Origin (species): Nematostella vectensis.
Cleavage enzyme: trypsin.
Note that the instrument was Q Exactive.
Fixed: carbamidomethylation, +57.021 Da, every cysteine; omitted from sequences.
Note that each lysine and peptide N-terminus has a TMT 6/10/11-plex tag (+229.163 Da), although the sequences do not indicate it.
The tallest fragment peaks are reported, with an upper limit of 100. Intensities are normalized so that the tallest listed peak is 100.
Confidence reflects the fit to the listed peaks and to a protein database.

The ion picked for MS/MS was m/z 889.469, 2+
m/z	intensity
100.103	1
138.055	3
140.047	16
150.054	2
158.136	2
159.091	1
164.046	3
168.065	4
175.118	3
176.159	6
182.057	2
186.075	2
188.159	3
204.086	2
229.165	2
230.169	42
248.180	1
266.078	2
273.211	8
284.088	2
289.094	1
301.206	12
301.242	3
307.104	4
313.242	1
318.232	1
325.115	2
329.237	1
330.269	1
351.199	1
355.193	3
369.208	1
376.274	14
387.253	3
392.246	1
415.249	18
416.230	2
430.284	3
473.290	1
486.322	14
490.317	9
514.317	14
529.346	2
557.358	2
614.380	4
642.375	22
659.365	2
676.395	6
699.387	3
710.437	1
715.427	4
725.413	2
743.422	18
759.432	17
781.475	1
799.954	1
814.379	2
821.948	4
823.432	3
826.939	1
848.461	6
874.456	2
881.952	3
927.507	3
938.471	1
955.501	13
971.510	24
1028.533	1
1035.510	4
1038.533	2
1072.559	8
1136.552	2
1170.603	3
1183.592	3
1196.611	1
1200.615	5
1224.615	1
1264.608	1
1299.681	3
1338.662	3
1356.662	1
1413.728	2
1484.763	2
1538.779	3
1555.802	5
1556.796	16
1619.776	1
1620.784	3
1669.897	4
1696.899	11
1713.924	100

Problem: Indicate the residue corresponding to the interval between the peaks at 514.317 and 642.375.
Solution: With a residue mass of 128.059, glutamine (Q) matches the gap of 128.058.

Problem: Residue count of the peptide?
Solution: The peptide has 11 residues.

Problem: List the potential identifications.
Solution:
#1 ANVQTPDM[+15.9949]WNK (confidence 0.99)

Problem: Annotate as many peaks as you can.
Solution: 159.091: imm W; 230.169: intact tag; 273.211: a1; 301.206: b1; 376.274: y1; 387.253: a2; 415.249: b2; 473.290: y2-NH3; 486.322: a3; 490.317: y2; 514.317: b3; 614.380: a4; 642.375: b4; 659.365: y3-NH3; 676.395: y3; 715.427: a5; 725.413: b5-H2O; 743.422: b5; 759.432: y4-CH4SO; 823.432: y4; 874.456: y5-CH4SO; 927.507: a7; 955.501: b7; 971.510: y6-CH4SO; 1035.510: y6; 1038.533: b8-CH4SO; 1072.559: y7-CH4SO; 1136.552: y7; 1200.615: y8-CH4SO; 1224.615: b9-CH4SO; 1264.608: y8; 1299.681: y9-CH4SO; 1338.662: b10-CH4SO; 1413.728: y10-CH4SO